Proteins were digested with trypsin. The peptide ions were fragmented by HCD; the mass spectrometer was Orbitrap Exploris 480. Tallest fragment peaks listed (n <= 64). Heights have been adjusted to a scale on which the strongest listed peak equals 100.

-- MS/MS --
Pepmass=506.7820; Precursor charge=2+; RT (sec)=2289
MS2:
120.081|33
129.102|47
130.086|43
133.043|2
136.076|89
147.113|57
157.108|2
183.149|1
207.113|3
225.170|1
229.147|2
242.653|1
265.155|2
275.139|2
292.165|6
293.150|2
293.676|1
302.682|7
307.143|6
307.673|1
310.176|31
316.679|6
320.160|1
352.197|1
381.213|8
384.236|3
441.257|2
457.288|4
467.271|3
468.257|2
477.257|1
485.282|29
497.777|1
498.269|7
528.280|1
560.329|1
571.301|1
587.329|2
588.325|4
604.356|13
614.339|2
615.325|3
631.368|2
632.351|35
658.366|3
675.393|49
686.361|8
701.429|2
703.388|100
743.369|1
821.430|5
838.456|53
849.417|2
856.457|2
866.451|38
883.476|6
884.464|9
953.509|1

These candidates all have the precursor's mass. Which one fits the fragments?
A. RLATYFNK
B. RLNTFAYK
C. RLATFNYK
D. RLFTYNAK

B, peptide RLNTFAYK. Series b and y, matched ions: 4 for A, 13 for B, 7 for C and 4 for D.

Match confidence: very high, 99%
Fragment assignments: 120.081 is imm(F); 129.102 is y(1)-H2O; 130.086 is y(1)-NH3; 136.076 is imm(Y); 147.113 is y(1); 292.165 is y(2)-H2O; 293.150 is y(2)-NH3; 307.673 is b(5)-H2O²⁺; 310.176 is y(2); 316.679 is b(5)²⁺; 320.160 is int TFA; 352.197 is b(6)²⁺; 381.213 is y(3); 384.236 is b(3); 457.288 is a(4); 467.271 is b(4)-H2O; 468.257 is b(4)-NH3; 485.282 is b(4); 497.777 is prec-H2O²⁺; 498.269 is prec-NH3²⁺; 528.280 is y(4); 604.356 is a(5); 614.339 is b(5)-H2O; 615.325 is b(5)-NH3; 632.351 is b(5); 675.393 is a(6); 686.361 is b(6)-NH3; 703.388 is b(6); 743.369 is y(6); 838.456 is a(7); 849.417 is b(7)-NH3; 856.457 is y(7); 866.451 is b(7)